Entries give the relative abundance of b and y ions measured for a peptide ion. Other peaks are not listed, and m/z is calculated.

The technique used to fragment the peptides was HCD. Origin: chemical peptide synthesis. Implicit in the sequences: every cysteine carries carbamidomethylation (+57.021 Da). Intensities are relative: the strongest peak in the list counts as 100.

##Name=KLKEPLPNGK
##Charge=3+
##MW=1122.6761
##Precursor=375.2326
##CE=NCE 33
Product m/z	Relative	ion
147.113	14	y1
204.134	30	y2
208.119	14	y4(2+)
242.186	13	b2
250.166	2	b4(2+)
298.692	7	b5(2+)
313.187	1	y6(2+)
318.177	31	y3
370.281	4	b3
415.230	100	y4
499.324	7	b4
528.314	5	y5
596.377	5	b5
625.367	6	y6
709.461	1	b6
END

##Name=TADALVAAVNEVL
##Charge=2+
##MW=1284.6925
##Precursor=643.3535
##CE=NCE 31
Product m/z	Relative	ion
132.102	81	y1
173.092	51	b2
231.170	47	y2
288.119	66	b3
359.156	67	b4
472.240	64	b5
571.309	41	b6
642.346	49	b7
713.383	100	b8
812.451	42	b9
814.467	13	y8
926.494	19	b10
927.551	50	y9
1055.537	62	b11
END

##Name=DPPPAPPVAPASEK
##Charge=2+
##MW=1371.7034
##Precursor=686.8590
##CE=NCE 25
Product m/z	Relative	ion
213.087	8	b2
310.140	8	b3
448.248	2	y9(2+)
478.230	10	b5
531.277	2	y5
532.293	1	y11(2+)
580.819	100	y12(2+)
602.314	1	y6
629.346	9	y13(2+)
798.436	1	y8
895.488	19	y9
966.525	2	y10
1063.578	14	y11
1160.631	10	y12
END

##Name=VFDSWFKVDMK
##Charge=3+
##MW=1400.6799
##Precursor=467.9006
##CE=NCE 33
Product m/z	Relative	ion
147.113	40	y1
247.144	8	b2
278.153	100	y2
362.171	1	b3
384.210	1	y6(2+)
393.180	15	y3
477.249	7	y7(2+)
492.249	18	y4
520.765	21	y8(2+)
578.279	23	y9(2+)
620.344	25	y5
651.813	21	y10(2+)
767.412	44	y6
910.446	3	b7
953.491	10	y7
1040.523	12	y8
1155.550	5	y9
END

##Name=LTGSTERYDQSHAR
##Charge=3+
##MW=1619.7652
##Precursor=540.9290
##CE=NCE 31
Product m/z	Relative	ion
175.119	2	y1
215.139	7	b2
470.247	1	y4
516.752	2	y8(2+)
581.273	3	y9(2+)
598.306	5	y5
631.797	5	y10(2+)
675.313	7	y11(2+)
703.824	100	y12(2+)
754.348	75	y13(2+)
END

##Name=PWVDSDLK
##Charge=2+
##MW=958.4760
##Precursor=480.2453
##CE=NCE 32
Product m/z	Relative	ion
147.113	100	y1
260.197	86	y2
284.139	79	b2
375.224	5	y3
383.208	12	b3
462.256	27	y4
498.235	11	b4
577.283	23	y5
585.267	5	b5
676.351	81	y6
700.294	17	b6
862.430	61	y7
END

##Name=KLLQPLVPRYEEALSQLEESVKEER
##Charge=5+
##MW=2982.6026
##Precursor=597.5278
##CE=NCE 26
Product m/z	Relative	ion
175.119	6	y1
290.694	10	b5(2+)
304.162	5	y2
347.237	10	b6(2+)
374.203	3	y6(2+)
396.771	5	b7(2+)
433.204	5	y3
438.725	5	y7(2+)
445.225	10	y11(3+)
482.919	3	y12(3+)
483.329	22	b4
503.246	21	y8(2+)
559.788	52	y9(2+)
561.299	8	y4
580.001	5	b15(3+)
580.382	6	b5
623.817	25	y10(2+)
667.333	89	y11(2+)
693.466	21	b6
723.875	10	y12(2+)
731.366	100	y18(3+)
733.922	35	b12(2+)
747.400	6	y6
759.394	6	y13(2+)
764.389	35	y19(3+)
769.440	100	b13(2+)
825.983	29	b14(2+)
834.434	11	y21(3+)
869.499	6	b15(2+)
876.442	6	y7
1005.485	5	y8
END

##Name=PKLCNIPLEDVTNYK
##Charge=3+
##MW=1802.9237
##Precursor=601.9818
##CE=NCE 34
Product m/z	Relative	ion
147.113	28	y1
226.155	21	b2
263.137	3	y4(2+)
307.160	3	b5(2+)
310.176	33	y2
339.239	11	b3
363.702	12	b6(2+)
412.228	13	b7(2+)
424.219	30	y3
499.270	12	b4
525.267	69	y4
539.774	43	y9(2+)
590.805	2	b10(2+)
613.313	49	b5
624.335	40	y5
726.397	78	b6
739.362	65	y6
823.449	8	b7
868.405	100	y7
936.534	10	b8
981.489	48	y8
1078.542	81	y9
1180.603	3	b10
END

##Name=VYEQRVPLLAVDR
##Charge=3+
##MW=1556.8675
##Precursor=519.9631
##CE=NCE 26
Product m/z	Relative	ion
175.119	4	y1
263.139	12	b2
287.171	2	y5(2+)
290.146	2	y2
338.674	7	b5(2+)
388.208	7	b6(2+)
389.214	6	y3
392.182	1	b3
392.240	8	y7(2+)
436.735	6	b7(2+)
460.251	19	y4
493.277	6	b8(2+)
519.825	5	y9(2+)
549.819	2	b9(2+)
573.336	20	y5
583.854	20	y10(2+)
648.375	100	y11(2+)
676.341	6	b5
686.420	5	y6
729.907	50	y12(2+)
775.410	9	b6
783.472	16	y7
985.547	6	b8
END

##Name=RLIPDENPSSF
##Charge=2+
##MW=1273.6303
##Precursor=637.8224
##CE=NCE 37
Product m/z	Relative	ion
166.086	25	y1
253.118	21	y2
270.192	7	b2
340.150	3	y3
383.277	47	b3
437.203	12	y4
595.356	37	b5
724.399	44	b6
838.442	100	b7
892.368	1	y8
1022.527	9	b9
1109.559	2	b10
END

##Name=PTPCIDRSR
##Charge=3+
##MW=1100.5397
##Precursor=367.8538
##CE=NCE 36
Product m/z	Relative	ion
175.119	33	y1
199.108	18	b2
209.630	36	y3(2+)
262.151	29	y2
323.685	12	y5(2+)
403.701	45	y6(2+)
418.252	20	y3
452.227	100	y7(2+)
502.751	7	y8(2+)
646.363	3	y5
806.394	4	y6
END

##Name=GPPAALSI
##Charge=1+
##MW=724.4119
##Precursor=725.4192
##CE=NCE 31
Product m/z	Relative	ion
155.081	31	b2
219.134	6	y2
252.134	26	b3
323.171	39	b4
394.208	100	b5
507.293	98	b6
571.345	8	y6
594.325	26	b7
668.398	10	y7
END